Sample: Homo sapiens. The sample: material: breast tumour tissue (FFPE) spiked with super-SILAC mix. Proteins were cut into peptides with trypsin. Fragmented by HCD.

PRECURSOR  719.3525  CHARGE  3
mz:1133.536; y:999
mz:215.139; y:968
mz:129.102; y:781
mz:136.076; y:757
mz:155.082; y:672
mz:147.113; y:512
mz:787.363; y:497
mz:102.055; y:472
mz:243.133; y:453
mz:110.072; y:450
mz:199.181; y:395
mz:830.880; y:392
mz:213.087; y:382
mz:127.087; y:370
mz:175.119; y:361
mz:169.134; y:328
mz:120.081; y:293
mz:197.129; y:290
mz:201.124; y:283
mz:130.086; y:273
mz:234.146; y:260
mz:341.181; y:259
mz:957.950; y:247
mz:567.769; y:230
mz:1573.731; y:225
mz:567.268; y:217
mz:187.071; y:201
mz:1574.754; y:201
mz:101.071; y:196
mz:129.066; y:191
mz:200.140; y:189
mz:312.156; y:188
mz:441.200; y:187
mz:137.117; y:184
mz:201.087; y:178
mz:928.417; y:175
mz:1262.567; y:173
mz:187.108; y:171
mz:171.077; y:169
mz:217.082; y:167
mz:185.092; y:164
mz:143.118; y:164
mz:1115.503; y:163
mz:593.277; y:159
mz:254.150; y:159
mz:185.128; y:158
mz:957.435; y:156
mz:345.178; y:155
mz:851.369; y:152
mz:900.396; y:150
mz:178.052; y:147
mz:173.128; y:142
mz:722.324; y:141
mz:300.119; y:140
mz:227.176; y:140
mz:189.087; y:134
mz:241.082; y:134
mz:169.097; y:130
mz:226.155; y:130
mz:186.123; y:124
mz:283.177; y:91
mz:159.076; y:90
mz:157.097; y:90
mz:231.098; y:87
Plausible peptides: {"LEGPVSPDVEPGKEETEESK": "high"}
Modified residues: none | Chemical formula: C91H146N22O38 | Intensity explained: 49% | Bond coverage: 10 of 19 | Taxon: Homo sapiens
Fragment annotation:
m/z 1133.54: y(10)+
m/z 215.14: a(2)+
m/z 129.10: y(1)-H2O+
m/z 147.11: y(1)+
m/z 787.36: y(14)++
m/z 102.06: immonium E
m/z 243.13: b(2)+
m/z 830.88: y(15)++
m/z 130.09: y(1)-NH3+
m/z 234.15: y(2)+
m/z 341.18: internal GPVS
m/z 567.77: y(10)++ isotope
m/z 1573.73: y(14)+
m/z 567.27: y(10)++
m/z 312.16: internal PDV
m/z 441.20: internal PDVE
m/z 1262.57: y(11)+
m/z 1115.50: y(10)-H2O+
m/z 593.28: y(5)+
m/z 254.15: internal GPV
m/z 957.44: y(18)++
m/z 345.18: y(3)-H2O+
m/z 851.37: y(7)+
m/z 722.32: y(6)+
m/z 300.12: internal SPD
m/z 283.18: internal PGK